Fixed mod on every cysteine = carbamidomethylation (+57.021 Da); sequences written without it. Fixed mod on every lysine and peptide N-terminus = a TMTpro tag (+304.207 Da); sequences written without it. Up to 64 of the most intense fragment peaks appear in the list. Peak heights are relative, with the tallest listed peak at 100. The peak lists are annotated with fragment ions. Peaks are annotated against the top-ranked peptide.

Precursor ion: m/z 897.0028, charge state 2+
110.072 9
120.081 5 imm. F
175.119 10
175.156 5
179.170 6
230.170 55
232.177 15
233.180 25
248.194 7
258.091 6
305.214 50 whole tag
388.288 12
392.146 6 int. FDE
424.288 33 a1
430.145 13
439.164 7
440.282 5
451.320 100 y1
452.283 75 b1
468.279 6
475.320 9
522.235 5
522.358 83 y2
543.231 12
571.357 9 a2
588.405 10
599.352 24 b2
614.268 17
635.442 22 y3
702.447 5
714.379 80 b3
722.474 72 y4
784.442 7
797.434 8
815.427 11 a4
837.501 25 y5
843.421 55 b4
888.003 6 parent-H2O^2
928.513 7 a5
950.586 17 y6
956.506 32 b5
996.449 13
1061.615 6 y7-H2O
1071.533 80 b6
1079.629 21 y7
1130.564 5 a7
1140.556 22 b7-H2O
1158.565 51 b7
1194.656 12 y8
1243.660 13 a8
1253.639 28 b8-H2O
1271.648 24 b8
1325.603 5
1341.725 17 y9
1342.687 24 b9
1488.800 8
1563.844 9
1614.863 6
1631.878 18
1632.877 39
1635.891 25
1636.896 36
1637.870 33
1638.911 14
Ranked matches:
#1 FFDELDSIAK: 99%
Modified residues: only the fixed ones
Elemental formula: C71[13C]14H131N13[15N]4O24
Monoisotopic mass: 1791.9904 Da
Precursor mass error: +0.4 ppm
Neutral mass: 1791.991 Da
Peptide ends: one end was not made by the enzyme
Residues the ladder does not order: none

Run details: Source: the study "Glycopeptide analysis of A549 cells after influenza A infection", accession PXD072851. Recorded for this sample: organism: Homo sapiens; influenza A virus; strain: A549; material: cells; fraction: F14. Peptides were produced with trypsin as the protease. Acquired with HCD fragmentation.